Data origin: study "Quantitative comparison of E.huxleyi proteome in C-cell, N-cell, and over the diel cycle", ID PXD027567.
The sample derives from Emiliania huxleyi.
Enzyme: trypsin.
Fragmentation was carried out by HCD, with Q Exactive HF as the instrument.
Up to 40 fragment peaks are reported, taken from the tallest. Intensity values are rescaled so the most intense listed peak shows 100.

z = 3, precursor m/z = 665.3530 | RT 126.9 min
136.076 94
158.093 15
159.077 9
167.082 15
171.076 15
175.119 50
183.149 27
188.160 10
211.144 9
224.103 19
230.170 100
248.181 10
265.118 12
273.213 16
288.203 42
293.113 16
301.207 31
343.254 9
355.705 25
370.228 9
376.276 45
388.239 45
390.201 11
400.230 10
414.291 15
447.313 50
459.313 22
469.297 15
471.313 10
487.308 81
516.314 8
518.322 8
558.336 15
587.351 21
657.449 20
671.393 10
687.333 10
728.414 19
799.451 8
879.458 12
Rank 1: (tmt)-ASVPSGASTGAYEAVELR, 99%
Modifications: a TMT 6/10/11-plex tag on the N-terminus
Elemental formula: C83[13C]4H141N22[15N]O30
Explained intensity: 66%
Bond coverage: 11 of 17
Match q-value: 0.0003
Observed mass: 1993.037 Da
Annotated peaks: 136.076 is immonium Y, 158.093 is y1-NH3+, 159.077 is int. AS, 175.119 is y1+, 230.170 is intact tag, 265.118 is int. YE-CO, 273.213 is a1+, 288.203 is y2+, 293.113 is int. YE, 301.207 is b1+, 370.228 is b2-H2O+, 388.239 is b2+, 459.313 is a3+, 469.297 is b3-H2O+, 487.308 is b3+, 516.314 is y4+, 587.351 is y5+, 671.393 is b5+, 728.414 is b6+, 799.451 is b7+, 879.458 is y7+